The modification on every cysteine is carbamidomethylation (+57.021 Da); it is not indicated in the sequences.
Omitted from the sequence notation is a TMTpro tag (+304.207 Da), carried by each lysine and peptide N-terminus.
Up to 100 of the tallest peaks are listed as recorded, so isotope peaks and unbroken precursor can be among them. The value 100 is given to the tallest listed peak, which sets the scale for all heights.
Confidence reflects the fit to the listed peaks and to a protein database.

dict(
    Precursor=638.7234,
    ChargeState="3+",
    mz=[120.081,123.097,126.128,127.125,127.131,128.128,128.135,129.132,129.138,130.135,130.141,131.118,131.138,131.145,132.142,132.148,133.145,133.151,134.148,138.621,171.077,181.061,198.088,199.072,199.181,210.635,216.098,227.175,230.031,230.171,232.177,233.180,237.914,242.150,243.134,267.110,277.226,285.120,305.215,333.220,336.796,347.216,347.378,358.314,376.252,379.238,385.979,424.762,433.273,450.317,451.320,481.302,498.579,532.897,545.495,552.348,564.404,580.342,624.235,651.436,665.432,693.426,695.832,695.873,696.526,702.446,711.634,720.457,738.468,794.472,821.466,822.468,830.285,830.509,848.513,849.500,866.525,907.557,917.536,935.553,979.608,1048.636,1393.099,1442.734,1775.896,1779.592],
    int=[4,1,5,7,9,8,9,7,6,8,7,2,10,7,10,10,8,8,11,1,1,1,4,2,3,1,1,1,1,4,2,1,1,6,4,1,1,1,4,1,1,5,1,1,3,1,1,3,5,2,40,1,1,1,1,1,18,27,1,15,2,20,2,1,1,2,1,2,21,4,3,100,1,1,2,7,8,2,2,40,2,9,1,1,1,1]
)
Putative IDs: {"AGFLELLQSSLK": 0.99}
Modifications: only the fixed ones; Chemical formula: C76[13C]14H150N16[15N]4O24; Calculated monoisotopic mass: 1913.1483 Da; Explained intensity: 90%; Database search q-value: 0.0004; Neutral mass: 1913.148 Da
Labelled peaks:
- imm. F, 120.08
- reporter ion, 126.13
- reporter ion, 127.13
- reporter ion, 127.13
- reporter ion, 128.13
- reporter ion, 128.14
- reporter ion, 129.13
- reporter ion, 129.14
- reporter ion, 130.14
- reporter ion, 130.14
- reporter ion, 131.14
- reporter ion, 131.15
- reporter ion, 132.14
- reporter ion, 132.15
- reporter ion, 133.15
- reporter ion, 133.15
- reporter ion, 134.15
- internal-QS-H2O, 198.09
- internal-LL-CO, 199.18
- internal-QS, 216.10
- internal-LL, 227.18
- internal-LQ, 242.15
- internal-LE, 243.13
- cleaved tag, 305.22
- b1, 376.25
- y5-H2O^2+, 424.76
- b2, 433.27
- y1, 451.32
- y6-H2O^2+, 481.30
- a3, 552.35
- y2, 564.40
- b3, 580.34
- y3, 651.44
- a4, 665.43
- b4, 693.43
- y4-H2O, 720.46
- y4, 738.47
- a5, 794.47
- b5, 822.47
- y5-H2O, 848.51
- y5-NH3, 849.50
- y5, 866.53
- a6, 907.56
- b6-H2O, 917.54
- b6, 935.55
- y6, 979.61
- b7, 1048.64

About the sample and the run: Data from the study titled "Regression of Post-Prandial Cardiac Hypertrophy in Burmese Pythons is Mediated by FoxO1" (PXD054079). Sample source (organism): Python bivittatus. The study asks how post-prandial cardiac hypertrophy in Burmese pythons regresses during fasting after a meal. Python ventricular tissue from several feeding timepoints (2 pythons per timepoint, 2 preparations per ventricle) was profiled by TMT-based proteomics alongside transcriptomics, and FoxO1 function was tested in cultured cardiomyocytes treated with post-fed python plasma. Experimental condition: material: heart ventricle tissue; mixed: pooled feeding timepoints (TMT multiplex). Digestion protease: trypsin. The measurements were made on Q Exactive HF-X. Charge deconvolution was applied to those fragments whose charge was readable.